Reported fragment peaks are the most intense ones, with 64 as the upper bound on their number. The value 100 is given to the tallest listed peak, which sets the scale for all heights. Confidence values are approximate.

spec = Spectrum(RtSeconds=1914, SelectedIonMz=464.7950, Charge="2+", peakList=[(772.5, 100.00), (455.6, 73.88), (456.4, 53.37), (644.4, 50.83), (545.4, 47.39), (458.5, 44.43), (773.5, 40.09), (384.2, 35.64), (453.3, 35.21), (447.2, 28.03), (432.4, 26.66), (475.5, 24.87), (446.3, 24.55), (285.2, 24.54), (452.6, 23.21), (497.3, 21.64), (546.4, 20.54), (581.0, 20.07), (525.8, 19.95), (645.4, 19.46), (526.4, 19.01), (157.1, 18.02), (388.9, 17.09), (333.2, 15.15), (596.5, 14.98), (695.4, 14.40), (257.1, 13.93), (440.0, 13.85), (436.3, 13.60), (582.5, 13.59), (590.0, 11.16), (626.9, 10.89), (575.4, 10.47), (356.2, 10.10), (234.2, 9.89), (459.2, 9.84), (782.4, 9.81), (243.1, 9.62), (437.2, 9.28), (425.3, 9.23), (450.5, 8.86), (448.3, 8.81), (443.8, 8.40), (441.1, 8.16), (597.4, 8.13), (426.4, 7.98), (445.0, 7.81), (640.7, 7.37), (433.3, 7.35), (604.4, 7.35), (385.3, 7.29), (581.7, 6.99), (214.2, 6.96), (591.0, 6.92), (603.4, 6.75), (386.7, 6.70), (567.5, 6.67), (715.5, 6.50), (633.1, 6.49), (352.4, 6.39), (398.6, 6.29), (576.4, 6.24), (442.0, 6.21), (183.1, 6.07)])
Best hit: GVGAVLVVSK
Reliability: 99%
Molecular formula: C42H77N11O12; Calculated mass: 927.5753 Da; Precursor mass error: +0.1 ppm; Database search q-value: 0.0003; Order not shown by the fragments: none
Assigned peaks: 157.1 [b2], 214.2 [b3], 234.2 [y2], 257.1 [a4], 285.2 [b4], 333.2 [y3], 356.2 [a5], 384.2 [b5], 385.3 [b5 M+1], 432.4 [y4], 433.3 [y4 M+1], 436.3 [y9^2], 455.6 [parent-H2O^2], 497.3 [b6], 545.4 [y5], 546.4 [y5 M+1], 596.5 [b7], 644.4 [y6], 645.4 [y6 M+1], 695.4 [b8], 715.5 [y7], 772.5 [y8], 773.5 [y8 M+1], 782.4 [b9]

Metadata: Sample conditions: run type: standard; material: synthetic tryptic peptide pool. The peptide ions were fragmented by CID; the mass spectrometer was Orbitrap Fusion ETD. Fragment masses are of low resolution, good to about 0.5 m/z. Source: synthetic peptides.